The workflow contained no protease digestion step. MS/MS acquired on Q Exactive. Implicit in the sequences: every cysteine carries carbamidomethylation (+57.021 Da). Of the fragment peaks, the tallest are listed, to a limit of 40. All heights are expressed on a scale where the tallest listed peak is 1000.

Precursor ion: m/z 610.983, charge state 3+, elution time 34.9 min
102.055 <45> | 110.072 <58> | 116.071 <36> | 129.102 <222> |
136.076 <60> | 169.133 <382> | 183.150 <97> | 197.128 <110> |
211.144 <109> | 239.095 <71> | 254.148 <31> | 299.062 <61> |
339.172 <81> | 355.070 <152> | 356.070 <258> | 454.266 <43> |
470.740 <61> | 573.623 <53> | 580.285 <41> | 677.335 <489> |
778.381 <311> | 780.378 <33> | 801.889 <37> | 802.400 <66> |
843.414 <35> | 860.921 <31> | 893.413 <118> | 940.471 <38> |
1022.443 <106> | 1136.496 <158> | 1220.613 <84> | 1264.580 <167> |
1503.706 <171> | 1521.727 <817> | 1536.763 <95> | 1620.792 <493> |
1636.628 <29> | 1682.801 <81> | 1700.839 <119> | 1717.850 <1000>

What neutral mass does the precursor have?
Subtract 1.00728 from the m/z and multiply the result by 3: 1829.927 Da.

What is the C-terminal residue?
Y (tyrosine).

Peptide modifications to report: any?
No reportable modification.

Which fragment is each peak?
[(580.29, "y(4)"), (677.34, "y(5) +P"), (339.17, "y(5)^2"), (778.38, "y(6) +T"), (893.41, "y(7) +D"), (1022.44, "y(8) +E"), (1136.50, "y(9) +N"), (1264.58, "y(10) +K"), (1521.73, "y(13) +GSL"), (1620.79, "y(14) +V"), (1717.85, "y(15) +P"), (211.14, "b(2) +IP"), (454.27, "b(5) +VGS"), (1503.71, "y(13)-H2O"), (801.89, "y(14)-H2O^2"), (1700.84, "y(15)-NH3"), (183.15, "a(2)"), (169.13, "internal PV-CO"), (197.13, "internal PV"), (254.15, "internal PVG"), (102.06, "Imm-E"), (136.08, "Imm-Y")]

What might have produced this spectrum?
IPVGSLKNEDTPNRQY
How sure: 99%

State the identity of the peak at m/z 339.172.
m/z 339.172 is due to y(5)^2, that is, the last 5 residues (PNRQY), charge 2+.